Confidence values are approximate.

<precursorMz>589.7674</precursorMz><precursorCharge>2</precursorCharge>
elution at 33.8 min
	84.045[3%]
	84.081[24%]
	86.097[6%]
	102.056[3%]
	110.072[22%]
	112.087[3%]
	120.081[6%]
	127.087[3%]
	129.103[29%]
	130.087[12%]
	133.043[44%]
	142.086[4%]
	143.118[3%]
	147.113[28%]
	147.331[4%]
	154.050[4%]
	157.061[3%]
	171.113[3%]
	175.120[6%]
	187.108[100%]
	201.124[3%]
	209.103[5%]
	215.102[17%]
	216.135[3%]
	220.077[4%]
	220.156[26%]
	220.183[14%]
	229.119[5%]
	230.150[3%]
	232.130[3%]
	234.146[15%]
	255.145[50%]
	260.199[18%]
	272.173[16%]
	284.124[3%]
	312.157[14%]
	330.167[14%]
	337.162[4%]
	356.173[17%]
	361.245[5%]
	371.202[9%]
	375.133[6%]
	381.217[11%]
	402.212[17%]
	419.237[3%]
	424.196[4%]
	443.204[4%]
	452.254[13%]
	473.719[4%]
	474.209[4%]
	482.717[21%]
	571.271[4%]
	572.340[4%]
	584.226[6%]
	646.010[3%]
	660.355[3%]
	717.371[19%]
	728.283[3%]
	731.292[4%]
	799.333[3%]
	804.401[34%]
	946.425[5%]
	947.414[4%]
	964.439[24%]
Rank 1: DVC(+57.02)SGAHAFSK [high, 99%]
Mods: carbamidomethylation on C3 | Theoretical neutral mass: 1177.5186 Da | Matched intensity: 63% | Observed mass: 1177.520 Da | Residues whose order the peaks leave open: D1-V2, A6-H7
Peak assignments:
| m/z | ion |
|---|---|
| 147.113 | y1 |
| 234.146 | y2 |
| 381.217 | y3 |
| 452.254 | y4 |
| 660.355 | y6 |
| 717.371 | y7 |
| 804.401 | y8 |
| 964.439 | y9 |
| 482.717 | y9^2 |
| 215.102 | b2 |
| 375.133 | b3 |
| 129.103 | y1-18 |
| 130.087 | y1-17 |
| 216.135 | y2-18 |
| 946.425 | y9-18 |
| 947.414 | y9-17 |
| 473.719 | y9-18^2 |
| 474.209 | y9-17^2 |
| 187.108 | a2 |
| 209.103 | internal AH |
| 337.162 | internal GAHA |
| 356.173 | internal HAF |
| 443.204 | internal HAFS |
| 84.081 | immonium K-17 |
| 110.072 | immonium H |
| 120.081 | immonium F |
| 133.043 | immonium C(cam) |

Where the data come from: The biological material was derived from Drosophila melanogaster. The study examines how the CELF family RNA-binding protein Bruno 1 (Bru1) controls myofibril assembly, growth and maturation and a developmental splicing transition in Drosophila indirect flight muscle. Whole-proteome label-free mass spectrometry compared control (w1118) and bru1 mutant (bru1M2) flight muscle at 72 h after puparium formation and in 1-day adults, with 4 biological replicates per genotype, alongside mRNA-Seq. The sample: material: flight muscle. Peptides were produced with trypsin as the protease. Peptides were fragmented with HCD and the spectra were recorded on Q Exactive HF.